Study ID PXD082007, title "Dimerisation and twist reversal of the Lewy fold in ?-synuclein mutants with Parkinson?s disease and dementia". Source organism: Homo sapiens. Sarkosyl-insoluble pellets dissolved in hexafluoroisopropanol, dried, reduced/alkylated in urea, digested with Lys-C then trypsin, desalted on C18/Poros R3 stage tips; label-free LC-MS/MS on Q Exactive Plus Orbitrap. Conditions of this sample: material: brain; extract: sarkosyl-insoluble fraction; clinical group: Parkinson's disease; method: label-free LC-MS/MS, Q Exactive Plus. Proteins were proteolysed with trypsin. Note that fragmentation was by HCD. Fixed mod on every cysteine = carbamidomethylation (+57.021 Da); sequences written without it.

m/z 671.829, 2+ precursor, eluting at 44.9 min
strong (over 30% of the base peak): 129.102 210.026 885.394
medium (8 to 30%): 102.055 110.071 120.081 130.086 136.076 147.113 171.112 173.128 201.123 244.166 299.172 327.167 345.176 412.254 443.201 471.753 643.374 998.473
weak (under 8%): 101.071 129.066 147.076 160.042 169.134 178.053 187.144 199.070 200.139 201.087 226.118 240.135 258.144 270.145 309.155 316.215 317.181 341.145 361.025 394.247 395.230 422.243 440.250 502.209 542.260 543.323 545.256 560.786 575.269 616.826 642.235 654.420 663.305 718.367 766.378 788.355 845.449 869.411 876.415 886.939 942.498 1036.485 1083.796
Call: IGSSLPQDDDAPK
Chance of being right: 99%
Monoisotopic mass: 1341.6412 Da; Matched intensity: 46%; Bonds covered: 7 of 12; From protein: Transforming acidic coiled-coil-containing protein 2 (TACC2, O95359); Organism: Homo sapiens; Precursor neutral mass: 1341.643 Da
Annotated peaks:
147.11 y1
244.17 y2
545.26 y5
885.39 y8
443.20 y8^2+
998.47 y9
171.11 b2
258.14 b3
345.18 b4
129.10 y1-H2O
130.09 y1-NH3
240.14 b3-H2O
327.17 b4-H2O
440.25 b5-H2O
317.18 a4
341.15 internal PQD
642.24 internal PQDDDA
101.07 imm Q